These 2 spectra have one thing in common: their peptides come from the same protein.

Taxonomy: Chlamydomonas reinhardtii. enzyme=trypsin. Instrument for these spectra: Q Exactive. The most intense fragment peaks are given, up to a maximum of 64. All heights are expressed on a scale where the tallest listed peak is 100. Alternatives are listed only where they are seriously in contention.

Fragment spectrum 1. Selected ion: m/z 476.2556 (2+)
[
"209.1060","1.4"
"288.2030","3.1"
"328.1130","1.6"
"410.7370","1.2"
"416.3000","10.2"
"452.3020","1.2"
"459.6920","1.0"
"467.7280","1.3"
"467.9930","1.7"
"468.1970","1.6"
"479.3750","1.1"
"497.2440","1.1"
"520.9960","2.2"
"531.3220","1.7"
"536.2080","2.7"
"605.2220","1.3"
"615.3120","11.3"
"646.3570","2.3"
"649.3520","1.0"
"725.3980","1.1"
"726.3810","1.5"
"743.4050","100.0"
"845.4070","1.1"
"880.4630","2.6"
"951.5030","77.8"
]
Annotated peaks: 416.3000 (y3 +LRK), 531.3220 (y4 +D), 646.3570 (y5 +D), 743.4050 (y6 +P), 880.4630 (y7 +H), 209.1060 (b2 +AH), 536.2080 (b5 +PDD), 725.3980 (y6-H2O), 726.3810 (y6-NH3), 951.5030 (precursor), 328.1130 (int(PDD))
Plausible peptides:
1. AHPDDLRK, probability 0.99

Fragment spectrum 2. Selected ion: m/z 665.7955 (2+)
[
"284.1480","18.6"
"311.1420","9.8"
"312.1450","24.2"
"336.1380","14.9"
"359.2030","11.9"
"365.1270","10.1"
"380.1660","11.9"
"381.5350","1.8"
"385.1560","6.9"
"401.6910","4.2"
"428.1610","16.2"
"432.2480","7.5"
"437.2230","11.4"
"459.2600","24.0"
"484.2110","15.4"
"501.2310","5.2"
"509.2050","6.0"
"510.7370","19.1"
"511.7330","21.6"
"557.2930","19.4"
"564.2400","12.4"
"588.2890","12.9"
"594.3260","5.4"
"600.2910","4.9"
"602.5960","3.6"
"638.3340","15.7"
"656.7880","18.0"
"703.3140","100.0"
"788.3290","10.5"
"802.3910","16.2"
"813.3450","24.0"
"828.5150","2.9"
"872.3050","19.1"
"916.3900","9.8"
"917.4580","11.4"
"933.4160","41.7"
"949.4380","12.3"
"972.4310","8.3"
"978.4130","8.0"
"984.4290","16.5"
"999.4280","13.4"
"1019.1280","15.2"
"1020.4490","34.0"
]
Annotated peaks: 588.2890 (y4), 703.3140 (y5 +D), 802.3910 (y6 +V), 401.6910 (y6²⁺), 933.4160 (y7 +M), 1020.4490 (y8 +S), 510.7370 (y8²⁺), 311.1420 (b2 +FY), 916.3900 (y7-NH3), 380.1660 (b3-H2O), 656.7880 (precursor-H2O²⁺)
Plausible peptides:
1. FYSMVDEFHR, probability 0.99

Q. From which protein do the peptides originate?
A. Mitochondrial NADH:ubiquinone oxidoreductase 19 kDa subunit (CHLRE_09g416150v5, Q6QAY3).

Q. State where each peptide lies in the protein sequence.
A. AHPDDLRK (138-145), FYSMVDEFHR (146-155).

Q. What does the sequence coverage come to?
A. Covered: 18 of 207 residues = 9%.